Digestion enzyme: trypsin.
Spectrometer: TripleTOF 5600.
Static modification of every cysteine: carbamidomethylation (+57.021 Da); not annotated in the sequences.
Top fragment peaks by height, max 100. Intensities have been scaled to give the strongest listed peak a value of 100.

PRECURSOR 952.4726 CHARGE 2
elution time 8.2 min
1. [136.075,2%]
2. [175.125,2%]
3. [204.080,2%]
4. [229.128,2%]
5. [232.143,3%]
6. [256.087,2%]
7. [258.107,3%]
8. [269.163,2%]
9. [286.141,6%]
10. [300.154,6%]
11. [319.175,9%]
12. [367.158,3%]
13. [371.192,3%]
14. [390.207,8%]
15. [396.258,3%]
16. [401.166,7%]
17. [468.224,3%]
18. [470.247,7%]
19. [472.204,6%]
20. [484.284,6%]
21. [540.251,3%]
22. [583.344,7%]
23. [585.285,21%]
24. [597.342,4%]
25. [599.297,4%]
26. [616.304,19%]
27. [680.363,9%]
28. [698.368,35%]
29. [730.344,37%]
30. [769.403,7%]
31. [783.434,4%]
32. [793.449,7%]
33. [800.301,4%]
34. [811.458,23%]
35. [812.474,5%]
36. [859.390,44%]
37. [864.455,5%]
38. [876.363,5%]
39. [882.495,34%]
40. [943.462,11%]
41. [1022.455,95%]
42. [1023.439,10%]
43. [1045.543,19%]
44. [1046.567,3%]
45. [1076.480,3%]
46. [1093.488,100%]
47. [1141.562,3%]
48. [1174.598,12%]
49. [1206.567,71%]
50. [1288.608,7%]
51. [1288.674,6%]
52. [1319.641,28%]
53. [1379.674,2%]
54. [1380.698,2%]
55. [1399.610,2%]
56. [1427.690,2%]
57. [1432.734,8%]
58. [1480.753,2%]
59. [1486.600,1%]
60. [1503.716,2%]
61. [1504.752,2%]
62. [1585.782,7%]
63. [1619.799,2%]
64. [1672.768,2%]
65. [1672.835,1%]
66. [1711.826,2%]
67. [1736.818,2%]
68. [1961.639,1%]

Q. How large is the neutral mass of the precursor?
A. 1902.931 Da [(m/z − 1.00728) × 2].

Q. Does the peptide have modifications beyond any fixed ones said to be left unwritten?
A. Nope.

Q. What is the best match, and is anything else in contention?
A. DVADALLLAYENPEASGR (prob. 99%)

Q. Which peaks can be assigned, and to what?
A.
- 1093.488: y10+
- 1022.455: y9+
- 1206.567: y11+
- 859.390: y8+
- 730.344: y7+
- 698.368: b7+
- 882.495: b9+
- 1319.641: y12+
- 811.458: b8+
- 585.285: b6+
- 616.304: y6+
- 1045.543: b10+
- 1174.598: b11+
- 943.462: prec-H2O++
- 680.363: b7-H2O+
- 319.175: y3+
- 390.207: y4+
- 1432.734: y13+
- 793.449: b8-H2O+
- 401.166: b4+
- 1585.782: b15+
- 286.141: b3+
- 300.154: int. DAL
- 472.204: b5+
- 232.143: y2+
- 258.107: int. ADA
- 371.192: int. ADAL
- 1076.480: y10-NH3+
- 136.075: immonium Y
- 1711.826: b17-H2O+
- 1672.835: b16+

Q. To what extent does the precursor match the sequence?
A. Referenced to the computed m/z of 952.4734, the error is -0.9 ppm.

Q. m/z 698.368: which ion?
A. Assignment for m/z 698.368: b7+, i.e. the first 7 residues (DVADALL), charge 1+.

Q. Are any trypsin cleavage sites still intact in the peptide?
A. None present.